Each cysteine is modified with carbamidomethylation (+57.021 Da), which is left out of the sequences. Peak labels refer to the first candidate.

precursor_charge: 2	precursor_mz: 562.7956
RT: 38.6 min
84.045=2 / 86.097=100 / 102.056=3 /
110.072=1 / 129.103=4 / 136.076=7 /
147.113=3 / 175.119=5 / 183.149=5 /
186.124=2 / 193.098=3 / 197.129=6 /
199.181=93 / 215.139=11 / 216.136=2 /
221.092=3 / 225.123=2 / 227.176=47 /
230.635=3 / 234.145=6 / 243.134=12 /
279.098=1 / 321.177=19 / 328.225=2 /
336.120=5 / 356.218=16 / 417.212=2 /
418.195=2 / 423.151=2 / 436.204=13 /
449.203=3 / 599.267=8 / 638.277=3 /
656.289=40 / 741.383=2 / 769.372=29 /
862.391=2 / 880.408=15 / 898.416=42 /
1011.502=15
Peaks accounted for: 147.11 y1 +K | 234.15 y2 +S | 321.18 y3 +S | 436.20 y4 +D | 599.27 y5 +Y | 656.29 y6 +G | 769.37 y7 +I | 898.42 y8 +E | 1011.50 y9 +L | 227.18 b2 +IL | 356.22 b3 +E | 129.10 y1-H2O | 216.14 y2-H2O | 418.20 y4-H2O | 638.28 y6-H2O | 880.41 y8-H2O | 199.18 a2 | 328.23 a3 | 193.10 int. GY-CO | 215.14 int. LE-CO | 221.09 int. GY | 225.12 int. LE-H2O | 243.13 int. LE | 279.10 int. YD | 336.12 int. GYD | 423.15 int. GYDS | 449.20 int. IGYD | 84.05 imm. E-H2O | 86.10 imm. L/I | 102.06 imm. E | 136.08 imm. Y
Candidates: {"ILEIGYDSSK": "99%"}
Modified residues: none | Monoisotopic mass: 1123.5761 Da | From protein: S-adenosylmethionine synthase (metK, Q0RF87) | Protein's organism: Frankia alni

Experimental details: The sample analysed here came from Frankia alni ACN14a. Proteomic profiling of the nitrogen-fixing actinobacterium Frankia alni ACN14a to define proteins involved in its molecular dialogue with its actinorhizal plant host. The sample: strain: ACN14a. Enzyme: trypsin. Acquisition instrument: Q Exactive.